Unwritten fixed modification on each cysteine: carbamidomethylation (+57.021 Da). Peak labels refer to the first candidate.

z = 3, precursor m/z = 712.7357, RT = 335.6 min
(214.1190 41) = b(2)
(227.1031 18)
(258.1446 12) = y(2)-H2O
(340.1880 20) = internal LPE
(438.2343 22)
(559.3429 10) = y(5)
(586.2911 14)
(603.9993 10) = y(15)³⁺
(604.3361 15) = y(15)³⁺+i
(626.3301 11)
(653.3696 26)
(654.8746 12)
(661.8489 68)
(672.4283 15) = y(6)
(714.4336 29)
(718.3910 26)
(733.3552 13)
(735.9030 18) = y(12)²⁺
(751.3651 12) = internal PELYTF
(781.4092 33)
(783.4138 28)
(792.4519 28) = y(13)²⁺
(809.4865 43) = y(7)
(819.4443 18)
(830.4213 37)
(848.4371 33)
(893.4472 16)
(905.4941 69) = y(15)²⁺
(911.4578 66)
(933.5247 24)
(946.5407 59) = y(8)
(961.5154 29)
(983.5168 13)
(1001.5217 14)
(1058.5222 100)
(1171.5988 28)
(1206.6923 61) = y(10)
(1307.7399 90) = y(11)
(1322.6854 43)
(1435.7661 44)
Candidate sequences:
* VNLPELYTFLHHLAIVEK (99%)
Mass error: +3.4 ppm
Share of listed intensity explained: 40%
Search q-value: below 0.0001
Taxon: Toxoplasma gondii
Observed mass: 2135.185 Da

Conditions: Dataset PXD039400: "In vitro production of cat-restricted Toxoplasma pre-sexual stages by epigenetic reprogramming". The study's record names Homo sapiens and Toxoplasma gondii RH. The sample: strain: RH AP2XII-1 mAID / AP2XI-2 mAID; material: infected human foreskin fibroblast cells; genotype: AP2XII-1 and AP2XI-2 conditional double knockdown (auxin-inducible degron); treatment: indole-3-acetic acid (AP2 depletion); time: 48 h; medium: DMEM with 10% fetal bovine serum. Enzyme used for proteolysis: trypsin. The instrument used was Q Exactive HF.